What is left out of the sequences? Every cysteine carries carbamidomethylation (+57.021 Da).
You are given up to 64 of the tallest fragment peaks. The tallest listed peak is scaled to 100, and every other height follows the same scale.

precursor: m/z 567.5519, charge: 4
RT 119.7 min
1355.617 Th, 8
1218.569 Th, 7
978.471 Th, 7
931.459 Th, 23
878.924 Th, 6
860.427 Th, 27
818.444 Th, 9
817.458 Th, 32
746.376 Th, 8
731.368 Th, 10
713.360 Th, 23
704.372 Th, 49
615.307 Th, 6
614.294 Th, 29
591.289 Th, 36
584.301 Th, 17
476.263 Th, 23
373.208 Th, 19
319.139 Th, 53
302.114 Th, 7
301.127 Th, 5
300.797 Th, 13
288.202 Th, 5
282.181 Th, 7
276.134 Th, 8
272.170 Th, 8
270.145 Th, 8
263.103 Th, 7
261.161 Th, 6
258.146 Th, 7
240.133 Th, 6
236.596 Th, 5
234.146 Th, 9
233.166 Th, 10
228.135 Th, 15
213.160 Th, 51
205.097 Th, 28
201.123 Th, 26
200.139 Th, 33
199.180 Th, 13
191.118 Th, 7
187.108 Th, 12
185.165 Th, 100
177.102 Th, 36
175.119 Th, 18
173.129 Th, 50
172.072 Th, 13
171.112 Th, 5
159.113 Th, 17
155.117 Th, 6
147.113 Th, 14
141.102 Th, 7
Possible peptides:
* VIVSLSSILHDDKEFPNPEK (confidence 90%)
Modifications: none
Chemical formula: C102H163N25O33
Theoretical neutral mass: 2266.1845 Da
Precursor error: -2.7 ppm
Matched intensity: 32%
Bond coverage: 9 of 19
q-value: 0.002
Protein match: Cytochrome P450 2C11 (Cyp2c11, P08683)
Ions assigned: 147.113 y(1)+, 185.165 a(2)+, 187.108 y(3)++, 213.160 b(2)+, 258.146 y(2)-H2O+, 373.208 y(3)+, 584.301 y(5)+, 713.360 y(6)-H2O+, 731.368 y(6)+, 860.427 y(7)+, 978.471 y(17)++, 1218.569 y(10)+, 1355.617 y(11)+

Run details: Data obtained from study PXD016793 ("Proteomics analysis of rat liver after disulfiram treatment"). organism=Rattus norvegicus. Enzymatic digestion was performed using trypsin. MS/MS on Q Exactive, fragmentation by HCD.